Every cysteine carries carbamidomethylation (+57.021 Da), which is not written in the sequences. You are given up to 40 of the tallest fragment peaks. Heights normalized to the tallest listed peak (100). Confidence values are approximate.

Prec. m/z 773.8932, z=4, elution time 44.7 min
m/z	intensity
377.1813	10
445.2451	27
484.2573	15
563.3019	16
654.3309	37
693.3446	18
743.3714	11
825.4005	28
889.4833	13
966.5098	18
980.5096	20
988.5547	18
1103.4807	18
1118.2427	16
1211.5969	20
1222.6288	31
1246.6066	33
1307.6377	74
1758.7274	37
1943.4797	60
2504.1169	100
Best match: GPSPPVGFQVAANYVAMVPSGQIFDSSLEK
Confidence: tentative
Precursor neutral mass: 3091.544 Da
Peak annotations:
377.1813 int. NYV
563.3019 y5
654.3309 y12(2+)
825.4005 y7
966.5098 b10
1222.6288 b13
1307.6377 y12

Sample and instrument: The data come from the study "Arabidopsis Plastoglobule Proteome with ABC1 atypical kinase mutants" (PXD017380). Species of origin: Arabidopsis thaliana. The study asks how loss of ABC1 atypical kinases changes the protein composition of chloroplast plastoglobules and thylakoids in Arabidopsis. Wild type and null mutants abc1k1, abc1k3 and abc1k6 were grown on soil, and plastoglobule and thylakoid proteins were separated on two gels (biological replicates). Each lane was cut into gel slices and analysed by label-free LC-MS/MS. Sample details: strain: Col-0; time: 2.5 weeks growth; medium: soil, 16 hour photoperiod. Digestion of the proteins employed trypsin. Source instrument: Q Exactive.